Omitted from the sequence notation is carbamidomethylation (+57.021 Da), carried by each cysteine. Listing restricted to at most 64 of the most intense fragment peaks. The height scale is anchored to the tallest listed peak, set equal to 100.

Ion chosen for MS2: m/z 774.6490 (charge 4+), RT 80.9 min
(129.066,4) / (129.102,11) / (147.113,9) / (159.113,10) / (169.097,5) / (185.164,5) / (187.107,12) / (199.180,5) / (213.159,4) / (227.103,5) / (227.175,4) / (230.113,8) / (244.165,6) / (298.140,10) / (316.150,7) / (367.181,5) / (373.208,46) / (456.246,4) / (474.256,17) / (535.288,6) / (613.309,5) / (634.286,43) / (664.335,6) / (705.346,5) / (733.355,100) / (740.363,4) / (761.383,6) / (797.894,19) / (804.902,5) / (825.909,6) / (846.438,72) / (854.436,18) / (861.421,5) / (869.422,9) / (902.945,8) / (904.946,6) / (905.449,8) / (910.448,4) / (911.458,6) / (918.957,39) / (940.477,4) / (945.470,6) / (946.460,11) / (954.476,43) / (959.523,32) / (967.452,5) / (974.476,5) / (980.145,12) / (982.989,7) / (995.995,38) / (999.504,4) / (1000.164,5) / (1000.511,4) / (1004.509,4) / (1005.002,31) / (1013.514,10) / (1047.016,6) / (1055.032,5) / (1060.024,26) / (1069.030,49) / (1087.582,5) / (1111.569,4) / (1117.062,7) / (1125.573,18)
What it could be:
* VSELTGDHQLTREQIEATQLIVCTPEK | 99%
Mass error: +2.1 ppm; Explained intensity: 81%; Bonds covered: 16 of 26; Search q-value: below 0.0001; Species: Trichoplusia ni; Precursor neutral mass: 3094.567 Da; Order not fixed by the main ion series: L4-Q9, L10-Q14, P25-E26
Marked peaks: 733.355 [y6+] | 846.438 [y7+] | 1069.030 [b19++] | 373.208 [y3+] | 634.286 [y5+] | 954.476 [b17++] | 918.957 [b16++] | 995.995 [b18-H2O++] | 959.523 [y8+] | 1005.002 [b18++] | 1060.024 [b19-H2O++] | 797.894 [b14++] | 854.436 [b15++] | 1125.573 [b20++] | 474.256 [y4+] | 187.107 [b2+] | 129.102 [y1-H2O+] | 159.113 [a2+] | 298.140 [b3-H2O+] | 147.113 [y1+] | 230.113 [internal TQ] | 316.150 [b3+] | 1117.062 [b20-NH3++] | 945.470 [b17-H2O++] | 535.288 [y9-H2O++] | 227.103 [internal PE] | 169.097 [b2-H2O+] | 367.181 [y6++] | 1087.582 [y9+] | 199.180 [internal LI-CO] | 185.164 [internal IV-CO] | 967.452 [b9+] | 227.175 [internal LI] | 213.159 [internal IV] | 910.448 [b16-NH3++] | 999.504 [y26+++] | 456.246 [y4-H2O+]

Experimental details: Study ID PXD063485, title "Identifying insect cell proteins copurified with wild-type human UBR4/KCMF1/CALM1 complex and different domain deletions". Species: Trichoplusia ni. The sample was digested using trypsin. Spectra from Orbitrap Exploris 480, fragmentation method HCD.